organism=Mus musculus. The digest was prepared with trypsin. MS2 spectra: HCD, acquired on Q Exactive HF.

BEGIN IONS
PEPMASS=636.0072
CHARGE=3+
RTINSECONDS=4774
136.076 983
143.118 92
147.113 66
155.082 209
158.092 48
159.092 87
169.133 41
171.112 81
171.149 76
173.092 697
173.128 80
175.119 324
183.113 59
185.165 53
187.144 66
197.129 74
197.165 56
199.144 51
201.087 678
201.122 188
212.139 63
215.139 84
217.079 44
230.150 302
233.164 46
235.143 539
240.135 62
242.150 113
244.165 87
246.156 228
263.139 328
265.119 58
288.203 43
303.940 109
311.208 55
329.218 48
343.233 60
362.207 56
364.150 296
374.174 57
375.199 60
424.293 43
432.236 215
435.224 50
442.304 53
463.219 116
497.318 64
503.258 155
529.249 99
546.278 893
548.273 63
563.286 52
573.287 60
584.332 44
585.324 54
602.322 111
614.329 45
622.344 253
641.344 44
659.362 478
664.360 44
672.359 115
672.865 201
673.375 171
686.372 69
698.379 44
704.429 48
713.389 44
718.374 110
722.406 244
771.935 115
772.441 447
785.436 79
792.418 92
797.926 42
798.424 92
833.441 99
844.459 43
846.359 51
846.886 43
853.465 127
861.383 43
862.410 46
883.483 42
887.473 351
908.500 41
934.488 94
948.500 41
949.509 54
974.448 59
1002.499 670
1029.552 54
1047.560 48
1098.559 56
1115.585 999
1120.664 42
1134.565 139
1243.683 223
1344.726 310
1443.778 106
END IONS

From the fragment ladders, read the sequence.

Precursor (3+) at m/z 636.0072: neutral mass 1905.000 Da.

y ladder as read from the C-terminus, with water plus a proton (19.018) as the base:
y1 175.119: +156.101 = R
y2 246.156: +71.037 = A
y3 432.236: +186.080 = W
y4 546.278: +114.042 = N
y5 659.362: +113.084 = L/I
y6 772.441: +113.079 = L/I
y7 887.473: +115.032 = D
y8 1002.499: +115.026 = D
y9 1115.585: +113.086 = L/I
y10 1243.683: +128.098 = K
y11 1344.726: +101.043 = T
Difference between MH+ and the last y ion: 561.28 = unidentified residues

In the b series, reading runs from the N-terminus and begins at a proton (1.007):
b2 201.087: +200.080 = a mass that would fit A + E
b3 364.150: +163.063 = Y
b4 463.219: +99.069 = V
b? 1134.565: +671.346 = unidentified residues

Joining the ladders at b 463.219 and y 1344.726: 99.07 = V

Partial sequence: [200.080 Da]YVVTKLDDLLNWAR. L is written for L/I.

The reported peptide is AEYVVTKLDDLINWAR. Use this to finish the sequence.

AE weighs 200.080, for the gap of 200.080.
The whole peptide comes to 1905.000 Da, against 1905.000 measured.

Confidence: high, 99%
Matched peaks: 136.076 Imm-Y, 158.092 y1-NH3, 159.092 Imm-W, 171.149 int VV-CO, 173.092 a2, 173.128 int VT-CO, 175.119 y1, 183.113 int VT-H2O, 199.144 int VV, 201.087 b2, 201.122 int VT, 212.139 int TK-H2O, 230.150 int TK, 235.143 int YV-CO, 246.156 y2, 263.139 int YV, 311.208 int VTK-H2O, 329.218 int VTK, 343.233 int TKL, 362.207 int YVV, 364.150 b3, 432.236 y3, 435.224 a4, 442.304 int VTKL, 463.219 b4, 529.249 y4-NH3, 546.278 y4, 622.344 y10²⁺, 659.362 y5, 672.359 b12-NH3²⁺, 672.865 y11²⁺, 713.389 y12-H2O²⁺, 722.406 y12²⁺, 771.935 y13²⁺, 772.441 y6, 844.459 y14-H2O²⁺, 853.465 y14²⁺, 887.473 y7, 1002.499 y8, 1098.559 y9-NH3, 1115.585 y9, 1134.565 b10, 1243.683 y10, 1344.726 y11